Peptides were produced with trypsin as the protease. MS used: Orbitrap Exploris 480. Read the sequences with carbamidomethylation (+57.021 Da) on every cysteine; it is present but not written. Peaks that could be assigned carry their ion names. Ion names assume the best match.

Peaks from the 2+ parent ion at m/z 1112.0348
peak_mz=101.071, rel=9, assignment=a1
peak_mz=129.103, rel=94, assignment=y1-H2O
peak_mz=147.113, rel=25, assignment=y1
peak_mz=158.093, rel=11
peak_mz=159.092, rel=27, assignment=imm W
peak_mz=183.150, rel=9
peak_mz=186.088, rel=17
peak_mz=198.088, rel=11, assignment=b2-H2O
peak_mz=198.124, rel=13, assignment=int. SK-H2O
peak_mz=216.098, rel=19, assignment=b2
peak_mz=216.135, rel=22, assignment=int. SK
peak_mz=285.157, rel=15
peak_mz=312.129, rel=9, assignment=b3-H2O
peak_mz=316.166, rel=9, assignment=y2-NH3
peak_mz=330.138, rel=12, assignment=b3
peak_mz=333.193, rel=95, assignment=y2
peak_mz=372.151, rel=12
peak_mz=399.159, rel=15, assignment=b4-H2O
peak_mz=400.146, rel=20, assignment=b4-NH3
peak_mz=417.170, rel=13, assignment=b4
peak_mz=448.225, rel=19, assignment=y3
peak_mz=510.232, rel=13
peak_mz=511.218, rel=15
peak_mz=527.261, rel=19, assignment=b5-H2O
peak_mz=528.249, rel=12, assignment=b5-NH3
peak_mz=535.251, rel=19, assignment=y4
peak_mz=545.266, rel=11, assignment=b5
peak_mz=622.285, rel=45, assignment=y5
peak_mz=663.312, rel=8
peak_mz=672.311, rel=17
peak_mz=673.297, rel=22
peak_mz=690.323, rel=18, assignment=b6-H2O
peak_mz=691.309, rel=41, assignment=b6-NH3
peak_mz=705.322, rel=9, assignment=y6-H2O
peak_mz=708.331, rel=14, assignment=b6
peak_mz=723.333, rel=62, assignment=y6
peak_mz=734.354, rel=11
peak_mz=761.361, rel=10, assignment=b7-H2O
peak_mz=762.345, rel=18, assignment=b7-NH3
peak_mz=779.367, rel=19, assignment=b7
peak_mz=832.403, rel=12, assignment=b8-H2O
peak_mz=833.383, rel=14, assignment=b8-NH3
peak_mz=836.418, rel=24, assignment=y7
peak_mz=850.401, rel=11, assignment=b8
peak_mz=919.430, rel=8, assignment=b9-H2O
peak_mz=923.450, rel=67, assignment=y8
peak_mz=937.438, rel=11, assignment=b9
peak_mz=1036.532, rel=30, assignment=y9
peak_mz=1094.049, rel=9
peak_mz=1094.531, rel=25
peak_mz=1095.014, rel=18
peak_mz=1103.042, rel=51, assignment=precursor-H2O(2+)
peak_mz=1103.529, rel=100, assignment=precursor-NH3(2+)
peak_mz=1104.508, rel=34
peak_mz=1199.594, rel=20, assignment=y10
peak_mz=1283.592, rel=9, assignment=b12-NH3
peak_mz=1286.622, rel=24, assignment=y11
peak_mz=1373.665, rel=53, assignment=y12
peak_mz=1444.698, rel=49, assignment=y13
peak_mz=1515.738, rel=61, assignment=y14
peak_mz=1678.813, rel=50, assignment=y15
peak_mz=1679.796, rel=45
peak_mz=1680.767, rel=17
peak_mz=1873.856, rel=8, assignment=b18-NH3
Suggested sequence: QSNSKYAASSYLSLTSSDWK (0.99)
Molecular formula: C97H147N25O35
Bonds covered: 18 of 19
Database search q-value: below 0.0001
Precursor neutral mass: 2222.055 Da